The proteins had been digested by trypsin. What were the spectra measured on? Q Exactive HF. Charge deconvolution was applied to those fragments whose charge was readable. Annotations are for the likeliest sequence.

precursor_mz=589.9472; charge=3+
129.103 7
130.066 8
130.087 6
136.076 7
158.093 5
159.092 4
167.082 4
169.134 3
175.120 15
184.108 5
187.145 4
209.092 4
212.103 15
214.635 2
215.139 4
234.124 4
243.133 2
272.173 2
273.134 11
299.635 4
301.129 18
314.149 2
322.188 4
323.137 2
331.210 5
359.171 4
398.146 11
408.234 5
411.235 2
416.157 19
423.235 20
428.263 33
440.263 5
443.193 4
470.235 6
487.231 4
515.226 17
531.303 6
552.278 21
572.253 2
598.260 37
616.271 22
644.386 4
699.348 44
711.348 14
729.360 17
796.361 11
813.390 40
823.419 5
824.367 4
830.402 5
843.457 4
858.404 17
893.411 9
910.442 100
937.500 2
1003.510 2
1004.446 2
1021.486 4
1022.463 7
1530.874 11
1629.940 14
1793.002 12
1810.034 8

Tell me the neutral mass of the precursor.
1766.820 Da; that is (m/z − 1.00728) times 3.

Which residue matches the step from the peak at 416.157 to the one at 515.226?
Delta = 99.069; match: valine (V) (residue mass 99.068).

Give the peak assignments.
910.442 (y7); 699.348 (y5); 813.390 (y6); 598.260 (b5-18); 616.271 (b5); 552.278 (y4); 423.235 (y3); 416.157 (b3); 301.129 (b2); 729.360 (b6); 858.404 (b7); 515.226 (b4); 212.103 (internal-PN); 175.120 (y1); 711.348 (b6-18); 273.134 (a2); 796.361 (y6-17); 398.146 (b3-18); 893.411 (y7-17); 1022.463 (y8-17); 136.076 (imm Y); 830.402 (a7); 158.093 (y1-17); 184.108 (internal-PN-28); 322.188 (y2); 215.139 (internal-TL); 187.145 (internal-TL-28); 359.171 (internal-PNF); 487.231 (a4); 299.635 (b5-18^2); 243.133 (internal-LE)

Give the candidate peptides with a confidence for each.
HYDVTLEPNFETFR, 99%

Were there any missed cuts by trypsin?
None present.